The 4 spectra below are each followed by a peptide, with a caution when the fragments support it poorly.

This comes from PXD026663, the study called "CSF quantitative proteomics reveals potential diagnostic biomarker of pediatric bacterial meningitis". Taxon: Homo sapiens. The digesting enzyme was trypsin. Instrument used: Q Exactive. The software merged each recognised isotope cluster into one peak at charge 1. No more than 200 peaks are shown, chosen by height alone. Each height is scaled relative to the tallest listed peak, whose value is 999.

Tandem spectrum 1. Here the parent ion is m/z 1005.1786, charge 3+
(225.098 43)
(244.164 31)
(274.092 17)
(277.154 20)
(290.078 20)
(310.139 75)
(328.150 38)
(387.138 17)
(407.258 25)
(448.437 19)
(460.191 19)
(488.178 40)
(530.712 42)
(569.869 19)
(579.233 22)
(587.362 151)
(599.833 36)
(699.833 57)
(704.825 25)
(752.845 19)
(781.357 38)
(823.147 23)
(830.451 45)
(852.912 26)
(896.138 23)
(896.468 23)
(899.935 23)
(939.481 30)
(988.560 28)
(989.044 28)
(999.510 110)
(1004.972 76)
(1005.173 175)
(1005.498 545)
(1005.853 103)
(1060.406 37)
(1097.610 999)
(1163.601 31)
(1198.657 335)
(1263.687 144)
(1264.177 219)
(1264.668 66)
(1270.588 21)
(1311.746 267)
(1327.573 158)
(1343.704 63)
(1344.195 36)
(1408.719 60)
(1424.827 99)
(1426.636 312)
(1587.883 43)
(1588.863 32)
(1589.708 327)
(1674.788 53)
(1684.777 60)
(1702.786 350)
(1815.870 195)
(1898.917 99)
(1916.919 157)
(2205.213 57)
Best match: none found

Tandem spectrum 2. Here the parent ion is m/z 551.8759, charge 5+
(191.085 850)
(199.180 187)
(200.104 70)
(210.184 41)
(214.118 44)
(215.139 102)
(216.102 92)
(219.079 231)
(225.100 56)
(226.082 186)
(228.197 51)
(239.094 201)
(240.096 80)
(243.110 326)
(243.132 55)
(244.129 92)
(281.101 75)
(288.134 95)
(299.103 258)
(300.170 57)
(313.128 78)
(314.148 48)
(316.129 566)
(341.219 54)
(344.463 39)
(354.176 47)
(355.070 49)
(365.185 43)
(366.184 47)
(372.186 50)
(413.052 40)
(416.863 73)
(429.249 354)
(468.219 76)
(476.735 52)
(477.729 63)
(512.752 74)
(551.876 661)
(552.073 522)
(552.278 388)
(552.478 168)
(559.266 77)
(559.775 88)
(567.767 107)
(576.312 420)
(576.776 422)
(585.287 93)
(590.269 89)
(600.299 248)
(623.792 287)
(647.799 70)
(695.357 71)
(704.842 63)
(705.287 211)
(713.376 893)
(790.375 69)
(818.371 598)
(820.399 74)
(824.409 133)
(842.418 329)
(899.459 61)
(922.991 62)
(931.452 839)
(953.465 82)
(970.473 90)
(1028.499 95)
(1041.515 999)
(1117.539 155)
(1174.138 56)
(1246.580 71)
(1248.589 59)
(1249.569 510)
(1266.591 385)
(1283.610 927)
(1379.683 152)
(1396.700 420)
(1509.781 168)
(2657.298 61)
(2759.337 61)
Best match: SMGGKEDLIWELLNQAQEHFGKD(-h2o)K
Probability: 0.85
Other possibilities: another sequence or form [0.15]
Formula: C122H187N33O38S
Peak annotations: a2 = 191.085; int QA = 200.104; int EL-CO = 215.139; b2 = 219.079; int NQ = 243.110; int EL = 243.132; y2 = 244.129; int WE-CO = 288.134; int IW = 300.170; int NQA = 314.148; int WE = 316.129; int LLN = 341.219; int GGKE = 372.186; y4 = 429.249; y8-H2O²⁺ = 476.735; y9-NH3²⁺ = 512.752; precursor⁵⁺ = 551.876; precursor⁵⁺+i = 552.073; precursor⁵⁺+2i = 552.278; precursor⁵⁺+3i = 552.478; b10²⁺ = 559.266; y5 = 576.312; y10-NH3²⁺ = 576.776; y10²⁺ = 585.287; b6 = 590.269; b11²⁺ = 623.792; y6-H2O = 695.357; b7 = 705.287; y6 = 713.376; a8 = 790.375; b8 = 818.371; y7-H2O = 824.409; y7 = 842.418; b9 = 931.452; y8 = 970.473; y9 = 1041.515; b10 = 1117.539; b11 = 1246.580; y11-NH3 = 1266.591; y11 = 1283.610; y12-NH3 = 1379.683; y12 = 1396.700; y13 = 1509.781

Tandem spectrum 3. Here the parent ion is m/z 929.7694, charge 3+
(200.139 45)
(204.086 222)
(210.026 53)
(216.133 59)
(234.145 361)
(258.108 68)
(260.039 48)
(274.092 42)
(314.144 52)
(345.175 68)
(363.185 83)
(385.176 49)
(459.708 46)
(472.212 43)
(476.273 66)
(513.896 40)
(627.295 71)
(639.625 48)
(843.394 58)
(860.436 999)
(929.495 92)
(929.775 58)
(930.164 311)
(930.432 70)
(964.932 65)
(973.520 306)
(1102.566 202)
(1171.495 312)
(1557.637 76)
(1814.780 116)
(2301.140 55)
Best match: GEAGGQAEAREN(deam)GEEAKELPGETLESK
Probability: 0.85
Other possibilities: another sequence or form [0.15]
Formula: C113H183N33O49
Peak annotations: int AK = 200.139; y2-H2O = 216.133; y2 = 234.145; b3 = 258.108; int AGGQ = 314.144; y3-H2O = 345.175; y3 = 363.185; int AREN(deam) = 472.212; y4 = 476.273; int PGETLE = 627.295; y8 = 860.436; y9 = 973.520; y10 = 1102.566; b12 = 1171.495; b16 = 1557.637; b18 = 1814.780

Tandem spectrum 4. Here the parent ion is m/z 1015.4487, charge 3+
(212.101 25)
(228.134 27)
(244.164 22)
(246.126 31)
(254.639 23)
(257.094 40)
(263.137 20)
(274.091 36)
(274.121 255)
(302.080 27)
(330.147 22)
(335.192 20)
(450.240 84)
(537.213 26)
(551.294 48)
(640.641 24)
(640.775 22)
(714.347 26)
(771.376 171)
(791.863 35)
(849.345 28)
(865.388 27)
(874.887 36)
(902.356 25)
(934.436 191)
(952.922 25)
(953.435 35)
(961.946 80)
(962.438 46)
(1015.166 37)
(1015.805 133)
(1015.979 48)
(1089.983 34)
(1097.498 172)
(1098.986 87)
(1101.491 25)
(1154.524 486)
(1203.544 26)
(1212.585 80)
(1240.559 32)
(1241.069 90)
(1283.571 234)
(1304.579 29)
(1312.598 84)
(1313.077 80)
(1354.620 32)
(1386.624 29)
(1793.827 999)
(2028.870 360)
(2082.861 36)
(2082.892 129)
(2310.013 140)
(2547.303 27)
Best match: LC(cam)M(ox)GSGLNLC(cam)EPNNK(cam)EGYYGYTGAFR
Probability: 0.70
Other possibilities: another sequence or form [0.30]
Peak annotations: int PN = 212.101; int LN = 228.134; a2 = 246.126; b2 = 274.121; y4 = 450.240; y5 = 551.294; y6 = 714.347; y7 = 771.376; y13²⁺ = 791.863; b8 = 849.345; y8 = 934.436; y16-H2O²⁺ = 952.922; y16-NH3²⁺ = 953.435; y16²⁺ = 961.946; y18-NH3²⁺ = 1089.983; y9 = 1097.498; y10 = 1154.524; y20-NH3²⁺ = 1203.544; y21²⁺ = 1240.559; y21²⁺+i = 1241.069; y11 = 1283.571; y23²⁺ = 1312.598; y15 = 1793.827; y17 = 2082.892; y19 = 2310.013